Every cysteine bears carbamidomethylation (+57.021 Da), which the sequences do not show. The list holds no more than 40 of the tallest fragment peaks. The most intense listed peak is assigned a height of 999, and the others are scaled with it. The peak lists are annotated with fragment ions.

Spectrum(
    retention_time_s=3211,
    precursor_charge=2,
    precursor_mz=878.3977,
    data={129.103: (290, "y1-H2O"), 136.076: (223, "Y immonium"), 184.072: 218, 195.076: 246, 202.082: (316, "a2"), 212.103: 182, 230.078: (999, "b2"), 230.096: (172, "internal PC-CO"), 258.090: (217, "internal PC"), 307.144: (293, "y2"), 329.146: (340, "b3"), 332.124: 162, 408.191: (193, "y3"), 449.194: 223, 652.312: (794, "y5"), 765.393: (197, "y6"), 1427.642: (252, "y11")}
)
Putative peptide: NDVPCNYQLPFTCK (0.90)
Molecular formula: C76H114N20O24S2
Error: +3.0 ppm
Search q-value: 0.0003
Protein: Aggrecan core protein (ACAN, F7C3C6)
Protein's organism: Equus caballus
Neutral mass: 1754.781 Da
Peptide ends: one end was not made by the enzyme
Order taken from the database: N1-D2, P4-Q8, P10-F11, C13-K14

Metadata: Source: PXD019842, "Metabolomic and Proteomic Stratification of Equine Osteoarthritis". Species sampled: Equus caballus. Sample details: material: synovial fluid; extract: ProteoMiner depleted. The digesting enzyme was trypsin. Tandem mass spectra were obtained on Q Exactive.